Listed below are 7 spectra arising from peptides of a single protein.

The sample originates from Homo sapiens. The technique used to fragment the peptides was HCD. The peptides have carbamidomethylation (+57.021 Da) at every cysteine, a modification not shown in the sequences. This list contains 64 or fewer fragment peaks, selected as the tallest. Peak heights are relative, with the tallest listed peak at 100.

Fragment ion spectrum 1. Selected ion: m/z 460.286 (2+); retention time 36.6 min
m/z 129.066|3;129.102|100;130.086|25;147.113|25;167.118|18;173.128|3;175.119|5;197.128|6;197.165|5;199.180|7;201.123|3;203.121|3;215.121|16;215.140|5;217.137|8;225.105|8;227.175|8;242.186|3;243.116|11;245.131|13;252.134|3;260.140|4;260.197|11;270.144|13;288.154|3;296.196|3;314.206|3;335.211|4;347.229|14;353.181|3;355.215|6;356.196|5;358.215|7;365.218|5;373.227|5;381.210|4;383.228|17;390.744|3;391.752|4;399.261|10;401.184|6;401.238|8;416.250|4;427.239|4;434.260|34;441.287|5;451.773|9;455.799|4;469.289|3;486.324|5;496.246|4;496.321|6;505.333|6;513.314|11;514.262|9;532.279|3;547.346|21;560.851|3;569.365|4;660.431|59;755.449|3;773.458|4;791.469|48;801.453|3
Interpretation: KMLISSIK [99%]
Fragment assignments:
m/z 129.10: y1-H2O
m/z 660.43: y6
m/z 791.47: y7
m/z 434.26: y4
m/z 130.09: y1-NH3
m/z 147.11: y1
m/z 547.35: y5
m/z 347.23: y3
m/z 270.14: internal ISS-H2O
m/z 245.13: internal ML
m/z 243.12: b2-NH3
m/z 260.20: y2
m/z 451.77: precursor-NH3^2+
m/z 401.24: internal LISS
m/z 227.18: internal LI
m/z 217.14: internal ML-CO
m/z 358.22: internal MLI
m/z 199.18: internal LI-CO
m/z 355.22: b3-H2O
m/z 373.23: b3
m/z 356.20: b3-NH3
m/z 416.25: y4-H2O
m/z 260.14: b2
m/z 773.46: b7
m/z 173.13: internal IS-CO
m/z 755.45: b7-H2O
m/z 288.15: internal ISS
m/z 469.29: b4-NH3
m/z 242.19: y2-H2O
m/z 201.12: internal IS
m/z 314.21: internal LIS
m/z 296.20: internal LIS-H2O

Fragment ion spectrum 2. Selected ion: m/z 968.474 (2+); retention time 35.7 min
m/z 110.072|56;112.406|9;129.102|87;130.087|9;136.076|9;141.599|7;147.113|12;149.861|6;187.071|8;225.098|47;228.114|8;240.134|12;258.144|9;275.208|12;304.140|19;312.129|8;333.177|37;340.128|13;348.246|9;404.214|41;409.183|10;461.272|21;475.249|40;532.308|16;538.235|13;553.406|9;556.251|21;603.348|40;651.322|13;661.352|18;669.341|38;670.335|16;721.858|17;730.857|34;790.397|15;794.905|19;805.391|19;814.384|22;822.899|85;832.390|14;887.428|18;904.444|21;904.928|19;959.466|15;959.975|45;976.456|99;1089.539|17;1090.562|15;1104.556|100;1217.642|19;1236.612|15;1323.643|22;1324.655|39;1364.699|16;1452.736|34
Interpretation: KYPSHSFIGEESVAAGEK [99%]
Fragment assignments:
m/z 976.46: y10
m/z 129.10: y1-H2O
m/z 822.90: y16^2+
m/z 110.07: imm(H)
m/z 225.10: internal SH
m/z 959.98: precursor-NH3^2+
m/z 404.21: y4
m/z 475.25: y5
m/z 333.18: y3
m/z 730.86: y14^2+
m/z 814.38: y16-NH3^2+
m/z 1323.64: y13
m/z 556.25: internal PSHSF
m/z 661.35: y7
m/z 721.86: y14-H2O^2+
m/z 1089.54: y11
m/z 1236.61: y12
m/z 959.47: precursor-H2O^2+
m/z 790.40: y8
m/z 147.11: y1
m/z 409.18: internal PSHS
m/z 130.09: y1-NH3
m/z 136.08: imm(Y)
m/z 258.14: y2-H2O
m/z 312.13: internal SHS
m/z 187.07: internal GE

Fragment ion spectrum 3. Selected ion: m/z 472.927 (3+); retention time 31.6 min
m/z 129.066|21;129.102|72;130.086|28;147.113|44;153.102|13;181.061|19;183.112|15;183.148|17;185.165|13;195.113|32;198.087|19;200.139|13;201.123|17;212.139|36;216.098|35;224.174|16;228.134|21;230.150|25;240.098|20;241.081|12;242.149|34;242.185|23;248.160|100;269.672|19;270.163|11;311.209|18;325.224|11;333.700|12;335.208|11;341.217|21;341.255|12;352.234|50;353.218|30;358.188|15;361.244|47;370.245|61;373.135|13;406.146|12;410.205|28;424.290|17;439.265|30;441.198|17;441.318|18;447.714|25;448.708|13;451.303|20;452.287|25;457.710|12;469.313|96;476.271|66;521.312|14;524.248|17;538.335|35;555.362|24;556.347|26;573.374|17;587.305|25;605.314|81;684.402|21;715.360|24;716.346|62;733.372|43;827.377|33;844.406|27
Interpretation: KLQVSQQEDITK [99%]
Fragment assignments:
m/z 248.16: y2
m/z 469.31: b4
m/z 605.31: y5
m/z 129.10: y1-H2O
m/z 476.27: y4
m/z 716.35: y6-NH3
m/z 370.25: b3
m/z 352.23: b3-H2O
m/z 361.24: y3
m/z 147.11: y1
m/z 733.37: y6
m/z 216.10: internal SQ
m/z 538.34: b5-H2O
m/z 242.15: internal LQ
m/z 353.22: b3-NH3
m/z 130.09: y1-NH3
m/z 844.41: y7-NH3
m/z 556.35: b5
m/z 230.15: y2-H2O
m/z 452.29: b4-NH3
m/z 587.31: y5-H2O
m/z 715.36: y6-H2O
m/z 242.19: b2
m/z 228.13: internal QV
m/z 684.40: b6
m/z 341.22: internal LQV
m/z 451.30: b4-H2O
m/z 198.09: internal SQ-H2O
m/z 269.67: b5-H2O^2+
m/z 441.32: a4
m/z 224.17: b2-H2O
m/z 358.19: y6-H2O^2+
m/z 200.14: internal QV-CO
m/z 373.14: internal QED
m/z 333.70: b6-H2O^2+
m/z 270.16: b5-NH3^2+

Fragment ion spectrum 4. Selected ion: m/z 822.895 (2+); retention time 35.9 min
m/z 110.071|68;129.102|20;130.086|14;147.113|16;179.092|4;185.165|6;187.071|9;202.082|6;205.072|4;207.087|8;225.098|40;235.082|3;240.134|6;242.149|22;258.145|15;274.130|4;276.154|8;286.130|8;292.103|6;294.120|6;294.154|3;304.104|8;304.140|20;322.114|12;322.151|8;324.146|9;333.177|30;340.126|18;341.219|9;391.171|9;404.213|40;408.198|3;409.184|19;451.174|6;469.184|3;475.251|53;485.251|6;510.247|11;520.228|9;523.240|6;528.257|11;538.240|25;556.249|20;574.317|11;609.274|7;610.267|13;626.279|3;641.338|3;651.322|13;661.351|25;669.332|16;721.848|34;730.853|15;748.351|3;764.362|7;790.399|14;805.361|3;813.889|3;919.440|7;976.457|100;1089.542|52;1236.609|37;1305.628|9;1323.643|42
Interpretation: PSHSFIGEESVAAGEK [99%]
Fragment assignments:
m/z 976.46: y10
m/z 110.07: imm(H)
m/z 475.25: y5
m/z 1089.54: y11
m/z 1323.64: y13
m/z 404.21: y4
m/z 225.10: internal SH
m/z 1236.61: y12
m/z 721.85: y14-H2O^2+
m/z 333.18: y3
m/z 538.24: b5-H2O
m/z 661.35: y7
m/z 242.15: internal VAA
m/z 556.25: b5
m/z 129.10: y1-H2O
m/z 304.14: b3-H2O
m/z 409.18: b4
m/z 147.11: y1
m/z 669.33: b6
m/z 730.85: y14^2+
m/z 258.15: y2-H2O
m/z 790.40: y8
m/z 130.09: y1-NH3
m/z 651.32: b6-H2O
m/z 574.32: y6
m/z 528.26: a5
m/z 187.07: internal GE
m/z 391.17: b4-H2O
m/z 1305.63: y13-H2O
m/z 322.15: b3
m/z 276.15: y2
m/z 207.09: internal SH-H2O
m/z 919.44: y9
m/z 485.25: internal HSFI
m/z 641.34: a6
m/z 813.89: precursor-H2O^2+
m/z 294.15: a3

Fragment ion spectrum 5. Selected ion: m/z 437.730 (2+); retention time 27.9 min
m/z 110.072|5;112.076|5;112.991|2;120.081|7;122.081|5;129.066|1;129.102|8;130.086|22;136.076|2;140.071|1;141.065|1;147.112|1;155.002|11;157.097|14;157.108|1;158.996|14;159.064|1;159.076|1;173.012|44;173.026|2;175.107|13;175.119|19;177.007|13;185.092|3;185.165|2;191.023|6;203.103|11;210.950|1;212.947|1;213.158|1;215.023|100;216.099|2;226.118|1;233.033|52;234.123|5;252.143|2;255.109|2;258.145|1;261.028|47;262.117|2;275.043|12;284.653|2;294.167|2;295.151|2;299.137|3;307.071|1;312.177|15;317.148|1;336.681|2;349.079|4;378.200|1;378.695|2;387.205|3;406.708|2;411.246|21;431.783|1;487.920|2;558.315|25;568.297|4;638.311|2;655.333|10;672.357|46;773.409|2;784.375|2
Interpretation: TTNFVHR [99%]
Fragment assignments:
m/z 672.36: y5
m/z 558.32: y4
m/z 411.25: y3
m/z 175.12: y1
m/z 312.18: y2
m/z 175.11: a2
m/z 203.10: b2
m/z 655.33: y5-NH3
m/z 120.08: imm(F)
m/z 110.07: imm(H)
m/z 185.09: b2-H2O
m/z 387.21: y6^2+
m/z 299.14: b3-H2O
m/z 773.41: y6
m/z 294.17: y2-H2O
m/z 378.70: y6-NH3^2+
m/z 295.15: y2-NH3
m/z 336.68: y5^2+
m/z 157.11: y1-H2O
m/z 317.15: b3
m/z 378.20: y6-H2O^2+

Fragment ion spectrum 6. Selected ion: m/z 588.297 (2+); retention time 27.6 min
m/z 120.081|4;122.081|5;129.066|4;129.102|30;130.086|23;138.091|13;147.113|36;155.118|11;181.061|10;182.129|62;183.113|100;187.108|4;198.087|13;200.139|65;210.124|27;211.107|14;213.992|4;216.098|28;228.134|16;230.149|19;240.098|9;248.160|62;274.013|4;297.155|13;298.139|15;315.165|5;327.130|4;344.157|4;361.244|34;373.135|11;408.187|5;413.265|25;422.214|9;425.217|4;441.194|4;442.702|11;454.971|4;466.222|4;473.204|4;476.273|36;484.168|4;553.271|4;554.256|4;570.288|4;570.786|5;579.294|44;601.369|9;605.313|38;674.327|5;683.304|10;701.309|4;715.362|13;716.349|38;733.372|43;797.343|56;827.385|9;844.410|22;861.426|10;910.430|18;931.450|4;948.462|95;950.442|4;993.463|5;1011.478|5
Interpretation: QVSQQEDITK [99%]
Fragment assignments:
m/z 948.46: y8
m/z 200.14: a2
m/z 248.16: y2
m/z 797.34: b7-H2O
m/z 579.29: precursor-H2O^2+
m/z 733.37: y6
m/z 605.31: y5
m/z 716.35: y6-NH3
m/z 147.11: y1
m/z 476.27: y4
m/z 361.24: y3
m/z 129.10: y1-H2O
m/z 216.10: internal SQ
m/z 210.12: b2-H2O
m/z 130.09: y1-NH3
m/z 844.41: y7-NH3
m/z 230.15: y2-H2O
m/z 910.43: b8-H2O
m/z 228.13: b2
m/z 298.14: b3-NH3
m/z 211.11: b2-NH3
m/z 715.36: y6-H2O
m/z 198.09: internal SQ-H2O
m/z 297.16: b3-H2O
m/z 373.14: internal QED
m/z 861.43: y7
m/z 683.30: b6-NH3
m/z 422.21: y7-H2O^2+
m/z 315.17: b3
m/z 1011.48: b9-H2O
m/z 466.22: y8-NH3^2+
m/z 553.27: b5-H2O
m/z 554.26: b5-NH3
m/z 187.11: internal VS
m/z 425.22: b4-H2O
m/z 344.16: internal SQQ

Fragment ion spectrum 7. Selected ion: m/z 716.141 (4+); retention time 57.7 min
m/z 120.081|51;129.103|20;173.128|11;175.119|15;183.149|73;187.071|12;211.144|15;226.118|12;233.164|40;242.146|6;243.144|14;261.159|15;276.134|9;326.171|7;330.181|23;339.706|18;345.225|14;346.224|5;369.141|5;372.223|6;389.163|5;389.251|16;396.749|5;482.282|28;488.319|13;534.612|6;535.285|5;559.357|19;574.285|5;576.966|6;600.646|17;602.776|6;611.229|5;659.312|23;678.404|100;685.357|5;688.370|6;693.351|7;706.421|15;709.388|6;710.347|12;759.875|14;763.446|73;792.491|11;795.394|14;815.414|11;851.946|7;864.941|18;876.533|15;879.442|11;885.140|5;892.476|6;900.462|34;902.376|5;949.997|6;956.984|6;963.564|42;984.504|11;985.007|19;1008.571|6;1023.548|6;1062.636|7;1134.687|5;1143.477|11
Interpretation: PIDGTTNFVHRFPFVAVSIGFAVNKK [99%]
Fragment assignments:
m/z 763.45: y7
m/z 183.15: a2
m/z 120.08: imm(F)
m/z 963.56: y9
m/z 900.46: b16^2+
m/z 482.28: y9^2+
m/z 129.10: y1-H2O
m/z 559.36: y5
m/z 985.01: b18-NH3^2+
m/z 864.94: b15^2+
m/z 600.65: b16^3+
m/z 389.25: y3
m/z 211.14: b2
m/z 706.42: y6
m/z 876.53: y8
m/z 243.14: internal NK
m/z 488.32: y4
m/z 815.41: b14^2+
m/z 984.50: b18-H2O^2+
m/z 276.13: internal GFA
m/z 693.35: b12^2+
m/z 326.17: b3
m/z 1062.64: y10
m/z 576.97: b15^3+
m/z 372.22: y3-NH3
m/z 950.00: b17^2+
m/z 1008.57: y18^2+

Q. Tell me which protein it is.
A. Inositol monophosphatase 1 (IMPA1, P29218).

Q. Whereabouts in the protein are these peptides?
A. KMLISSIK (52-59), KYPSHSFIGEESVAAGEK (61-78), PSHSFIGEESVAAGEK (63-78), PIDGTTNFVHRFPFVAVSIGFAVNKK (91-116), TTNFVHR (95-101), KLQVSQQEDITK (145-156), QVSQQEDITK (147-156).

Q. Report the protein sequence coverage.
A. Of the 277 residues in the protein, the peptides cover 64, or 23%.